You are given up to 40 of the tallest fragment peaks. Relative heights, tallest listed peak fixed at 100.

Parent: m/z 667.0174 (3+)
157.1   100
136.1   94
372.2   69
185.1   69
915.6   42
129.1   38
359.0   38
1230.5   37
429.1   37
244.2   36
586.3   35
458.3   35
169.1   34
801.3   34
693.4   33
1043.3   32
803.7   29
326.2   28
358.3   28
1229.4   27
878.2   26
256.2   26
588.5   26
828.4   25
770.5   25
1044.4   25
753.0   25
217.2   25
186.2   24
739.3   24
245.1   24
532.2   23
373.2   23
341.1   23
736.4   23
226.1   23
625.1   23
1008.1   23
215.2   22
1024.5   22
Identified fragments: 372.2 is y(3) +PKK, 244.2 is y(4)++ +D, 586.3 is y(5) +V, 801.3 is y(7) +SQ, 1043.3 is y(9) +EI, 1229.4 is y(10) +W, 736.4 is y(12)++ +LE, 185.1 is b(2) +AL, 770.5 is b(7), 129.1 is y(1)-H2O, 157.1 is a(2), 256.2 is a(3), 373.2 is y(3) 13C, 1044.4 is y(9) 13C
Best match: ALVDELEWEISQVDPKK - confident
Mods: none
Calculated monoisotopic mass: 1998.0310 Da
Precursor mass error: -0.3 ppm
Bond coverage: 8 of 16
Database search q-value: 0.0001

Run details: The sample is from Xenopus laevis. Sample details: material: egg extract; extract: biotinylated H3.3 N-terminal tail peptide pull-down, streptavidin beads. Digestion: trypsin. The instrument in this experiment was Orbitrap Fusion; ions were fragmented by HCD. Fragments were measured at unit resolution, so match them within 0.5 m/z.